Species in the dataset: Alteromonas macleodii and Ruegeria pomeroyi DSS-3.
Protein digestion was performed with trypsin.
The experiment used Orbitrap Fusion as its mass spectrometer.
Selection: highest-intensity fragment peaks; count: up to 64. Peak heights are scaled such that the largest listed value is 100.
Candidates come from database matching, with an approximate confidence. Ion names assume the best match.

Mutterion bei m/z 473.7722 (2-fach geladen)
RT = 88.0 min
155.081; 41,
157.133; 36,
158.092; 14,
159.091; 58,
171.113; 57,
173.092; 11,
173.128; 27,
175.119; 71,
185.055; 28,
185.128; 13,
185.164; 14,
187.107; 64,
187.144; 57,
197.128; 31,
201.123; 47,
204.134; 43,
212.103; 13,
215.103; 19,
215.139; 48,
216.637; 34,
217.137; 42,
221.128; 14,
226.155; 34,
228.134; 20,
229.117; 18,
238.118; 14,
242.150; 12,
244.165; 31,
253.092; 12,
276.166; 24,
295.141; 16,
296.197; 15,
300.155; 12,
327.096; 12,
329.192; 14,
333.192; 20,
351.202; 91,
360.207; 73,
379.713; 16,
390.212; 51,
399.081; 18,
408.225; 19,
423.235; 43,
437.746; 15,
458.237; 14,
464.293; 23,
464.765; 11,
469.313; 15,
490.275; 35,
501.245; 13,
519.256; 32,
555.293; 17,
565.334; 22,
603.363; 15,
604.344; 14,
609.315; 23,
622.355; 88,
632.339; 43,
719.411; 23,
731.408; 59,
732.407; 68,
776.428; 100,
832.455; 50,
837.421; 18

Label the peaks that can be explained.
204.134 [y2 +GK]; 351.202 [y3 +F]; 565.334 [y5 +TL]; 622.355 [y6 +G]; 719.411 [y7 +P]; 360.207 [y7^2]; 776.428 [y8 +G]; 171.113 [b2 +GI]; 228.134 [b3 +G]; 187.107 [y2-17]; 333.192 [y3-18]; 604.344 [y6-18]; 379.713 [y8-18^2]; 464.765 [p-18^2]; 212.103 [internal GPG]

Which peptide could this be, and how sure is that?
{"GIGPGTLFGK": "very high"}